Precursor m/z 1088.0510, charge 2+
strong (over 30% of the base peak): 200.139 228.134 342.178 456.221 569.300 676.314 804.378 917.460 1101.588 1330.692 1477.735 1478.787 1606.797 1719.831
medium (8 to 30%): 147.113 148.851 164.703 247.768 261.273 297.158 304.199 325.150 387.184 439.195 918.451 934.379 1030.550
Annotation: y(14) = 1606.797, b(2) = 228.134, y(8) = 917.460, a(2) = 200.139, y(13) = 1477.735, y(6) = 676.314, y(7) = 804.378, b(3) = 342.178, y(12) = 1330.692, y(10) = 1101.588, b(5) = 569.300, b(4) = 456.221, y(9) = 1030.550, y(1) = 147.113, b(4)-NH3 = 439.195, y(3)-H2O = 387.184, b(3)-NH3 = 325.150
Best match: NLNNLEFTQAILQAAEEEK, probability 0.99
Mods: none
Monoisotopic mass: 2174.0855 Da
Cleavages seen: 12 of 18
Source protein: Probable fructose-bisphosphate aldolase (fbaA, P13243)
Protein positions: 24-42
Species: Bacillus subtilis
Measured neutral mass: 2174.087 Da

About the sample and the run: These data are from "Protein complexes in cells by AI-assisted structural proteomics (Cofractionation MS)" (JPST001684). In terms of species, the sample is from Bacillus subtilis subsp. subtilis str. 168. Enzymatic digestion was performed using trypsin. The instrument in this experiment was Q Exactive.